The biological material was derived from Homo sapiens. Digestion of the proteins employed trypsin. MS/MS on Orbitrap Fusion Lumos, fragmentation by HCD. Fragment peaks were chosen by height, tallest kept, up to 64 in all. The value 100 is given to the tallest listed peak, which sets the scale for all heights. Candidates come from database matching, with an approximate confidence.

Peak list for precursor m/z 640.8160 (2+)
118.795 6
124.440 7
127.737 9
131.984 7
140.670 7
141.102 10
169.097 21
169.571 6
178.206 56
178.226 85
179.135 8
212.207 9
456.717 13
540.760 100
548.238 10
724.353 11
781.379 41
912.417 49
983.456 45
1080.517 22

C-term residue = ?
Arginine, i.e. R.

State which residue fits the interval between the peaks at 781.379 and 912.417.
The peaks are 131.038 apart, matching methionine (M) with residue mass 131.040.

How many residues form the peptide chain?
10 residues in total.

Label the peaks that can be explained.
724.353 [y4], 781.379 [y5 +G], 912.417 [y6 +M], 456.717 [y6(2+)], 983.456 [y7 +A], 1080.517 [y8 +P], 540.760 [y8(2+)], 141.102 [internal PA-CO], 169.097 [internal PA]

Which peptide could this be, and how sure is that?
1. LSPAMGC(cam)K(gg)FR, probability 99%